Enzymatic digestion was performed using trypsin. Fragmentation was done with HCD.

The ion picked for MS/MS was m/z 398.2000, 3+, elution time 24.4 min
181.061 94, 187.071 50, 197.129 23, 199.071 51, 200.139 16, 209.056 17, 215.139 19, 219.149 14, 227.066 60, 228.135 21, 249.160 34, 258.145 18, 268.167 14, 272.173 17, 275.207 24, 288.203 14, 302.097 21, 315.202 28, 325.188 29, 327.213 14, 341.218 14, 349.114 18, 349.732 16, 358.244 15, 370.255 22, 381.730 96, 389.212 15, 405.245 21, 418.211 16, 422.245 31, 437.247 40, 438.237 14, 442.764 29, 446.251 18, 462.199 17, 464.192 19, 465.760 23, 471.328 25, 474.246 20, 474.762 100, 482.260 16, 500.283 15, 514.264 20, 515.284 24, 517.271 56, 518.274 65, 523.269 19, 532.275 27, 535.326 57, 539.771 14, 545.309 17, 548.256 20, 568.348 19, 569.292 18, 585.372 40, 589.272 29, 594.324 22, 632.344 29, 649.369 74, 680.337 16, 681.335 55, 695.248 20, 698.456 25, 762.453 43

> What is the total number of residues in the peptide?
Residue count: 10.

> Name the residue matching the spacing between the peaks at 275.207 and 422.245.
Spacing 147.038 -> methionine (M) with oxidation, residue mass 147.035.

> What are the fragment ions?
275.207 is y2, 422.245 is y3, 535.326 is y4, 268.167 is y4 2+, 649.369 is y5, 325.188 is y5 2+, 762.453 is y6, 381.730 is y6 2+, 446.251 is y7 2+, 474.762 is y8 2+, 532.275 is y9 2+, 302.097 is b3, 358.244 is y3-CH4SO, 471.328 is y4-CH4SO, 585.372 is y5-CH4SO, 632.344 is y5-NH3, 698.456 is y6-CH4SO, 349.732 is y6-CH4SO 2+, 437.247 is y7-H2O 2+, 442.764 is y8-CH4SO 2+, 465.760 is y8-H2O 2+, 523.269 is y9-H2O 2+, 227.066 is b2-H2O, 341.218 is LNL internal

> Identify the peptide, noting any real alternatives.
EDGELNLM(ox)KK - 99%

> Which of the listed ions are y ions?
y2, y3, y4, y5, y6, y7, y8 and y9.

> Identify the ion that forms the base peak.
The peak at m/z 474.762 comes from y8 2+, that is, the last 8 residues (GELNLMKK), charge 2+.

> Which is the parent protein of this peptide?
FACT complex subunit SPT16 (SUPT16H, Q9Y5B9), residues 176 to 185.